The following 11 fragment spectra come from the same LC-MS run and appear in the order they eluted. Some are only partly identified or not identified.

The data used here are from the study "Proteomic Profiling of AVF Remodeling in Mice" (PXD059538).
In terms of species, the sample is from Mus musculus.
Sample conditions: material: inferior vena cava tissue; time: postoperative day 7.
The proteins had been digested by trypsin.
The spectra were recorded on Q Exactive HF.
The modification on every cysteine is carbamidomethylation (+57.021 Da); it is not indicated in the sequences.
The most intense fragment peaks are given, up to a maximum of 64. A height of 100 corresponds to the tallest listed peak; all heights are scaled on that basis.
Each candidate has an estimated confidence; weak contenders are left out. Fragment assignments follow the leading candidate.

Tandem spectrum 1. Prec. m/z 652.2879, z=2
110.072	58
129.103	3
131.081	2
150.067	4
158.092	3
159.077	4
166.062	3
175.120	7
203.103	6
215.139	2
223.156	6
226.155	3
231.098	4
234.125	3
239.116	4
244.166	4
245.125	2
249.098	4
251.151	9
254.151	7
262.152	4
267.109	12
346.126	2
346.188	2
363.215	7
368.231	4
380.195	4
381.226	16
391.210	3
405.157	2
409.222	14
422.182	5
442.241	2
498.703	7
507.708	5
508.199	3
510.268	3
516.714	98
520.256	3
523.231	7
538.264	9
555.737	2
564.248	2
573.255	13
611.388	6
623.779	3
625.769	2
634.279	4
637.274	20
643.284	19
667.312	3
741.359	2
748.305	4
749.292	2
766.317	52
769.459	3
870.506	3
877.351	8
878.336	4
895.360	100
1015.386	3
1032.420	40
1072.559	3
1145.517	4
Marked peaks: 175.120 y(1); 262.152 y(2); 422.182 y(3); 523.231 y(4); 637.274 y(5); 766.317 y(6); 895.360 y(7); 1032.420 y(8); 516.714 y(8)²⁺; 573.255 y(9)²⁺; 623.779 y(10)²⁺; 159.077 b(2); 409.222 b(4); 538.264 b(5); 667.312 b(6); 158.092 y(1)-NH3; 245.125 y(2)-NH3; 405.157 y(3)-NH3; 748.305 y(6)-H2O; 749.292 y(6)-NH3; 877.351 y(7)-H2O; 878.336 y(7)-NH3; 1015.386 y(8)-NH3; 507.708 y(8)-H2O²⁺; 508.199 y(8)-NH3²⁺; 564.248 y(9)-H2O²⁺; 254.151 b(3)-H2O; 391.210 b(4)-H2O; 520.256 b(5)-H2O; 131.081 a(2); 244.166 a(3); 381.226 a(4); 510.268 a(5); 643.284 parent-H2O²⁺; 215.139 internal-TL; 223.156 internal-LH-CO; 239.116 internal-HE-CO; 249.098 internal-HE-H2O; 251.151 internal-LH; 267.109 internal-HE; 380.195 internal-LHE; 110.072 immonium H
Ranking:
#1 GTLHEENTCSR | 0.99
Monoisotopic mass: 1302.5623 Da
Explained intensity: 88%
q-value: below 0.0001
Protein: Integrin beta-3 (Itgb3, O54890)

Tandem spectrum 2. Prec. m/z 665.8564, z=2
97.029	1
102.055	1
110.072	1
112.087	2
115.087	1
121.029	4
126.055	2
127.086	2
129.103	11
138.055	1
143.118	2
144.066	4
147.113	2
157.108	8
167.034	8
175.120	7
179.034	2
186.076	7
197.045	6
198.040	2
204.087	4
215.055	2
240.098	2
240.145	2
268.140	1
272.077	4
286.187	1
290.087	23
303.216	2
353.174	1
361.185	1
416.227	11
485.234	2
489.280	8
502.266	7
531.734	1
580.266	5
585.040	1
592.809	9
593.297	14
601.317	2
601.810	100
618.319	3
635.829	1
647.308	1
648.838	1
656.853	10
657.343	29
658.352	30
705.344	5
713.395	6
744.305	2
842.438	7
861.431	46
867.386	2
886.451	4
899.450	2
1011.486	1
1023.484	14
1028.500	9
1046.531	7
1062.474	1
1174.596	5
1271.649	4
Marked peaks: 147.113 y(1); 303.216 y(2); 489.280 y(4); 618.319 y(5); 1046.531 y(9); 1174.596 y(10); 713.395 b(6); 842.438 b(7); 899.450 b(8); 1028.500 b(9); 592.809 b(10)²⁺; 129.103 y(1)-H2O; 286.187 y(2)-NH3; 268.140 b(2)-NH3; 1011.486 b(9)-NH3; 656.853 parent-H2O²⁺; 657.343 parent-NH3²⁺; 102.055 immonium E; 112.087 immonium R-NH3
Ranking:
#1 RQVSIEEGERK | 0.99
Monoisotopic mass: 1329.7001 Da
Explained intensity: 25%
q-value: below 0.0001
Protein: Ras-related protein Rab-6A (Rab6a, P35279)

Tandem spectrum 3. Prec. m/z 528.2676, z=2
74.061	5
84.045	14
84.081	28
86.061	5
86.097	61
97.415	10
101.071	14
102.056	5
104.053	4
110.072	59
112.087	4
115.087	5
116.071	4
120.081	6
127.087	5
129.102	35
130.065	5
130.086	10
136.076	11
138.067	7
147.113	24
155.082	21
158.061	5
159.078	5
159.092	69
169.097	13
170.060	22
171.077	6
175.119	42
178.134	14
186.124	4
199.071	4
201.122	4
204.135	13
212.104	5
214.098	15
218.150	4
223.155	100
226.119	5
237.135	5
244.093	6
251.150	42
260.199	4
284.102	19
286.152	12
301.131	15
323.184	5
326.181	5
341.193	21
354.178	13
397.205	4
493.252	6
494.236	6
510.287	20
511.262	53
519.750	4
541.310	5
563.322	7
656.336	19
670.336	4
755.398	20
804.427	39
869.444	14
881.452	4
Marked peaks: 147.113 y(1); 204.135 y(2); 341.193 y(3); 541.310 y(5); 656.336 y(6); 755.398 y(7); 869.444 y(8); 301.131 b(2); 129.102 y(1)-H2O; 130.086 y(1)-NH3; 186.124 y(2)-H2O; 323.184 y(3)-H2O; 284.102 b(2)-NH3; 519.750 parent-NH3²⁺; 84.081 immonium K-NH3; 86.097 immonium L/I; 110.072 immonium H; 159.092 immonium W
Ranking:
#1 WNVDSIHGK | 0.99
Monoisotopic mass: 1054.5196 Da
Explained intensity: 42%
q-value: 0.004
Protein: Beta-parvin (Parvb, Q9ES46)

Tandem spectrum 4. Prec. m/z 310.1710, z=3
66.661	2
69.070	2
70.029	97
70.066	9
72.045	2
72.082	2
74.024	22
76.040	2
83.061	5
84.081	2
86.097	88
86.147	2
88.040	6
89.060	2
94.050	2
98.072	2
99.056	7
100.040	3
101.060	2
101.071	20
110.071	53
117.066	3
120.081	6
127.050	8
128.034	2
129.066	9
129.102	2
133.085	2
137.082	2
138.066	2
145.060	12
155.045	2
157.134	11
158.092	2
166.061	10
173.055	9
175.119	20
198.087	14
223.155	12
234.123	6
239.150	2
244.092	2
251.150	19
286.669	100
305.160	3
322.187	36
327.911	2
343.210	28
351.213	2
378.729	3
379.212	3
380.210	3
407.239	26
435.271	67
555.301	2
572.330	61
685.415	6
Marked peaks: 175.119 y(1); 572.330 y(5); 286.669 y(5)²⁺; 685.415 y(6); 343.210 y(6)²⁺; 244.092 b(3); 158.092 y(1)-NH3; 555.301 y(5)-NH3; 70.066 immonium P; 86.097 immonium L/I
Ranking:
#1 GGELPGSRR | 0.75

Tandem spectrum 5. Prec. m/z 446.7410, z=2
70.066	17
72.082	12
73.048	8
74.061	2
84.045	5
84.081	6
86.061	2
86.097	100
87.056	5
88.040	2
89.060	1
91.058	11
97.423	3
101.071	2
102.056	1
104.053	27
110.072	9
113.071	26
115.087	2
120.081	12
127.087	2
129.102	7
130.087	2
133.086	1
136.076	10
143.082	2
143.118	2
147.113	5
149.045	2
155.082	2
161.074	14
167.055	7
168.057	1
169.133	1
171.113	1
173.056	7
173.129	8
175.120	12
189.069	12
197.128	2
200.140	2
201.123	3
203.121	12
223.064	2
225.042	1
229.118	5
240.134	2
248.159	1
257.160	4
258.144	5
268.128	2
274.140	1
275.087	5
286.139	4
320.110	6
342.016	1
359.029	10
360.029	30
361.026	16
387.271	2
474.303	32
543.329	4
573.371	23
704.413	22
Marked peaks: 175.120 y(1); 387.271 y(3); 474.303 y(4); 573.371 y(5); 704.413 y(6); 189.069 b(2); 320.110 b(3); 257.160 y(2)-NH3; 161.074 a(2); 173.129 internal-SL-CO; 201.123 internal-SL; 72.082 immonium V; 86.097 immonium L/I; 104.053 immonium M
Ranking:
#1 GMMVSLVR | 0.99
Monoisotopic mass: 891.4670 Da
Explained intensity: 51%
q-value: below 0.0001
Protein: Collagen alpha-6(VI) chain (Col6a6, Q8C6K9)

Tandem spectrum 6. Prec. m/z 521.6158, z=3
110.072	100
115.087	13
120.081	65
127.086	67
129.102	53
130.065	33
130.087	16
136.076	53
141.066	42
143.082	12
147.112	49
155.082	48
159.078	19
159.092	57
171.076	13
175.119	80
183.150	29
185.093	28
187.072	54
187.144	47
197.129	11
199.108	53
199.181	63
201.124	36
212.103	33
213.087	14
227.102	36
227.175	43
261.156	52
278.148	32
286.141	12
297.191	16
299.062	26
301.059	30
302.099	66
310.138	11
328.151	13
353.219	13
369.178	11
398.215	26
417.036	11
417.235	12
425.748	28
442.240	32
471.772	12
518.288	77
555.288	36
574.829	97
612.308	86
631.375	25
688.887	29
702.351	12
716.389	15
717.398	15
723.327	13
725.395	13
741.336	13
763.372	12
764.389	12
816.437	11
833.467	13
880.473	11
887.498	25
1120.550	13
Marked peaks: 175.119 y(1); 425.748 y(7)²⁺; 518.288 y(9)²⁺; 574.829 y(10)²⁺; 631.375 y(11)²⁺; 688.887 y(12)²⁺; 187.072 b(2); 302.099 b(3); 833.467 y(7)-NH3; 417.235 y(7)-NH3²⁺; 159.078 a(2)
Ranking:
#1 ADDILANPPRLPDR | 0.90
Monoisotopic mass: 1561.8213 Da
Explained intensity: 24%
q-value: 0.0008
Protein: Collagen alpha-1(XVIII) chain (Col18a1, P39061)

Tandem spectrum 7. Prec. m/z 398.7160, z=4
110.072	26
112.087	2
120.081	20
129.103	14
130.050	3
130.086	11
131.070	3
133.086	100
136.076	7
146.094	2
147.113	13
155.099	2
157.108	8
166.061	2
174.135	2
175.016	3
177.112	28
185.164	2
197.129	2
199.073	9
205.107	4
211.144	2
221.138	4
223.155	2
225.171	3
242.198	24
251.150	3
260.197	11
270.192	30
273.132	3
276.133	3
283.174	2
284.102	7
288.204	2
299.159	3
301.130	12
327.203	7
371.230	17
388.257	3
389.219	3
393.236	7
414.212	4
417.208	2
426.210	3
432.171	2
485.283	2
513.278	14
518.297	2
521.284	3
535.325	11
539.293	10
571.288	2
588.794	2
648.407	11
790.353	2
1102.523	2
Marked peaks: 147.113 y(1); 260.197 y(2); 388.257 y(3); 535.325 y(4); 648.407 y(5); 393.236 y(6)²⁺; 299.159 y(9)⁴⁺; 270.192 b(2); 513.278 b(4); 129.103 y(1)-H2O; 130.086 y(1)-NH3; 371.230 y(3)-NH3; 518.297 y(4)-NH3; 588.794 y(9)-NH3²⁺; 790.353 b(6)-NH3; 242.198 a(2); 485.283 a(4); 223.155 internal-HL-CO; 251.150 internal-HL; 273.132 internal-YH-CO; 276.133 internal-FQ; 301.130 internal-YH; 389.219 internal-LFQ; 414.212 internal-YHL; 432.171 internal-MYH; 110.072 immonium H; 112.087 immonium R-NH3; 120.081 immonium F; 136.076 immonium Y
Ranking:
#1 RLENMYHLFQLK | 0.99
Monoisotopic mass: 1590.8341 Da
Explained intensity: 55%
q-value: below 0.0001
Protein: Spectrin beta chain, erythrocytic (Sptb, P15508)

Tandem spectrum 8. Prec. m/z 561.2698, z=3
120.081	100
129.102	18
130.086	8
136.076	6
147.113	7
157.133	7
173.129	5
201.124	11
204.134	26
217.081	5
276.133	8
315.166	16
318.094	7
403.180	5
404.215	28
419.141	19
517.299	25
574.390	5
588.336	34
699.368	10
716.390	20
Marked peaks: 147.113 y(1); 204.134 y(2); 404.215 y(4); 517.299 y(5); 588.336 y(6); 716.390 y(7); 419.141 b(4); 129.102 y(1)-H2O; 130.086 y(1)-NH3; 315.166 y(3)-H2O; 699.368 y(7)-NH3; 217.081 internal-ES; 276.133 internal-FQ; 318.094 internal-SDD; 120.081 immonium F
Ranking:
#1 TSDDIESAFQALAEGK | 0.90
Monoisotopic mass: 1680.7843 Da
Explained intensity: 90%
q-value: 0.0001
Protein: Spectrin alpha chain, erythrocytic 1 (Spta1, P08032)

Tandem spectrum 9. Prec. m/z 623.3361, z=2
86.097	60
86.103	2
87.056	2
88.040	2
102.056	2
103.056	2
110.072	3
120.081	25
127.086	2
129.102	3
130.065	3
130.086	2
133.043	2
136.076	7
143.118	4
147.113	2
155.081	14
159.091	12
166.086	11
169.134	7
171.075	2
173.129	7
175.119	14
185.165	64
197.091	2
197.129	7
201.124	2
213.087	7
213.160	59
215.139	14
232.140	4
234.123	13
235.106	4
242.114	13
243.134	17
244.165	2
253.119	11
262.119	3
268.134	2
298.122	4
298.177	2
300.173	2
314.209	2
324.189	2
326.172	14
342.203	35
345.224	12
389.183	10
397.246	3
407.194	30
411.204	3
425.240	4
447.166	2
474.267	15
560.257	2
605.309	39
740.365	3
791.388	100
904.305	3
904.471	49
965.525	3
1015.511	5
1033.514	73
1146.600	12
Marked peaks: 175.119 y(1); 232.140 y(2); 345.224 y(3); 474.267 y(4); 605.309 y(5); 791.388 y(6); 904.471 y(7); 1033.514 y(8); 1146.600 y(9); 213.160 b(2); 342.203 b(3); 1015.511 y(8)-H2O; 324.189 b(3)-H2O; 185.165 a(2); 314.209 a(3); 215.139 internal-LE-CO; 243.134 internal-LE; 300.173 internal-IW; 447.166 internal-WME; 560.257 internal-EIWM; 86.097 immonium L/I; 102.056 immonium E; 159.091 immonium W
Ranking:
#1 VLEIWMELGR | 0.99
Monoisotopic mass: 1244.6587 Da
Explained intensity: 71%
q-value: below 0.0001
Protein: Extracellular superoxide dismutase [Cu-Zn] (Sod3, O09164)

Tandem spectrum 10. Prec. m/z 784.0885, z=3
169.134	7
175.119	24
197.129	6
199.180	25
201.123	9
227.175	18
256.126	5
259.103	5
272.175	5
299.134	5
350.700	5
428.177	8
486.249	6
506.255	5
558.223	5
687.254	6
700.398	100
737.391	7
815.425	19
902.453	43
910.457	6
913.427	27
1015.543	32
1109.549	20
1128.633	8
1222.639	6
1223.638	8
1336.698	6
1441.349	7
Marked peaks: 175.119 y(1); 700.398 y(6); 350.700 y(6)²⁺; 815.425 y(7); 902.453 y(8); 1015.543 y(9); 1128.633 y(10); 227.175 b(2); 913.427 b(9); 1109.549 b(11); 1222.639 b(12); 199.180 a(2); 169.134 internal-PV-CO; 197.129 internal-PV; 201.123 internal-IS; 299.134 internal-PSN; 428.177 internal-PSNE; 1223.638 b(12) 13C
Ranking:
#1 LISGDPSNEPVLLLSDPTLVDR | 0.90
Monoisotopic mass: 2349.2428 Da
Explained intensity: 86%
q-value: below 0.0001
Protein: Collagen alpha-1(XXVIII) chain (Col28a1, Q2UY11)

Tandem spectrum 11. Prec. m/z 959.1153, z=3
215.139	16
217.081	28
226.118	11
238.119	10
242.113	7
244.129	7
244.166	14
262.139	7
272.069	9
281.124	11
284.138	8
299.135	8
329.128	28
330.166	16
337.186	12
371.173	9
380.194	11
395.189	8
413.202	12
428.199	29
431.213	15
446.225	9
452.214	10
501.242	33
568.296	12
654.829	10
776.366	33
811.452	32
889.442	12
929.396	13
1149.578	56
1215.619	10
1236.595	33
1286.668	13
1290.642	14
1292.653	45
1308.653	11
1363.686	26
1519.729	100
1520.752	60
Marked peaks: 501.242 y(4); 776.366 y(6); 889.442 y(7); 1149.578 y(9); 1236.595 y(10); 1519.729 y(12); 929.396 b(8); 272.069 b(2)-H2O; 281.124 internal-PNS-H2O; 299.135 internal-PNS; 329.128 internal-PAC
Ranking:
#1 ECELPNSVPACVPWSPYLFQPNDR | 0.90
Monoisotopic mass: 2874.3105 Da
Explained intensity: 42%
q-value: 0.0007
Protein: Complement factor I (Cfi, Q61129)